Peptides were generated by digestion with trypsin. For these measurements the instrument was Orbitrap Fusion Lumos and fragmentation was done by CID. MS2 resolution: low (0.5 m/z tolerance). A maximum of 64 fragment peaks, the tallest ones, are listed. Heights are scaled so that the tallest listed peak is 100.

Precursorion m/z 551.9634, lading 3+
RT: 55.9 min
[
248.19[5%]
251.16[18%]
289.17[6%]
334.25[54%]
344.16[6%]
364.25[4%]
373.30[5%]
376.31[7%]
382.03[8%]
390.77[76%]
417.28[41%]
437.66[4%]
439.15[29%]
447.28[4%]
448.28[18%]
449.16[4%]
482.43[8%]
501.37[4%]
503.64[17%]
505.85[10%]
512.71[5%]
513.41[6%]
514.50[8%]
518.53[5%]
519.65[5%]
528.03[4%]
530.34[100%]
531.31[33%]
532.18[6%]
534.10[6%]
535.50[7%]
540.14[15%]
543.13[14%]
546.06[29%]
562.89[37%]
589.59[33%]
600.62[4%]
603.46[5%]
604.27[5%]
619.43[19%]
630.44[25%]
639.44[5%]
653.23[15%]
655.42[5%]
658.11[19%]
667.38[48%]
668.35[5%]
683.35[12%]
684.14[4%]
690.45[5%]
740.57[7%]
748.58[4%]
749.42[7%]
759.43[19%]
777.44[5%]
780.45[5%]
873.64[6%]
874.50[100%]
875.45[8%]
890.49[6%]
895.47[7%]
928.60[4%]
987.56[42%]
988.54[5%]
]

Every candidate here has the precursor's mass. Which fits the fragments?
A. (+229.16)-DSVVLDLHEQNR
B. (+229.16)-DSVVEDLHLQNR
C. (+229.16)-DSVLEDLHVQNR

B fits best.

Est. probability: 99%
What each peak is:
289.17 y2
334.25 y5^2+
390.77 y6^2+
417.28 y3
448.28 y7^2+
512.71 y8^2+
530.34 y4
546.06 p-H2O^3+
619.43 b9^2+
630.44 b4
655.42 y11^2+
667.38 y5
668.35 y5 13C
683.35 b10^2+
740.57 b11^2+
759.43 b5
780.45 y6
874.50 b6
875.45 b6 13C
895.47 y7
987.56 b7
988.54 b7 13C